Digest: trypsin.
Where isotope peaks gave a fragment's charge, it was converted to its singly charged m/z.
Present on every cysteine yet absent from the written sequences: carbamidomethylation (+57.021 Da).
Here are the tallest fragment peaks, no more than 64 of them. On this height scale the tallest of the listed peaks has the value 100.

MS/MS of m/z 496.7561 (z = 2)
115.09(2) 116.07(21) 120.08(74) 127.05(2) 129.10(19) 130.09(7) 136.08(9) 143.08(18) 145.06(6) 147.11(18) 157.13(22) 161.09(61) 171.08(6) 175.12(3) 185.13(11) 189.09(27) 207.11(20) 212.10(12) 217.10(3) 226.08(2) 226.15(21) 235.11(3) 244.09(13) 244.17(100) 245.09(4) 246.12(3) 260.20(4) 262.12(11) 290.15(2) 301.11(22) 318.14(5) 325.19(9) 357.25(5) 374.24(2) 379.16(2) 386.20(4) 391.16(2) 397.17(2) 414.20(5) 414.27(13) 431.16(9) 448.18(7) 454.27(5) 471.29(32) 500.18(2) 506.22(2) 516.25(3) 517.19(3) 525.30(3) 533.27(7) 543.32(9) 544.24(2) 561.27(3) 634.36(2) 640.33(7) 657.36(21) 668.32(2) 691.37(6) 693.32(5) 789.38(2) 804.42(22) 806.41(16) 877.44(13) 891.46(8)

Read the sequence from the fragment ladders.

For the precursor at m/z 496.7561 in charge state 2+, the neutral mass is 991.498 Da.

y series, reading in from the C-terminus, initial value water plus a proton (19.018):
y1 147.11: +128.09 = K
y2 244.17: +97.06 = P
y3 357.25: +113.08 = L/I
y4 414.27: +57.02 = G
y5 543.32: +129.05 = E
y6 657.36: +114.04 = N
y7 804.42: +147.06 = F
y8 891.46: +87.04 = S
From the end of the y ladder to the whole peptide (MH+): 101.04 = T

Answer: the peptide is TSFNEGLPK, with calculated mass 991.497 Da. Caveat: nothing in these steps tells L from I.

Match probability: 0.99
Peak annotations:
  120.08 Imm-F
  129.10 y1-H2O
  130.09 y1-NH3
  147.11 y1
  161.09 a2
  171.08 b2-H2O
  189.09 b2
  207.11 int SF-CO
  217.10 int SF-H2O
  226.08 int NE-H2O
  226.15 y2-H2O
  235.11 int SF
  244.09 int NE
  244.17 y2
  262.12 int FN
  301.11 int NEG
  318.14 b3-H2O
  357.25 y3
  391.16 int FNE
  414.20 int NEGL
  414.27 y4
  448.18 int FNEG
  525.30 y5-H2O
  543.32 y5
  640.33 y6-NH3
  657.36 y6
  804.42 y7
  891.46 y8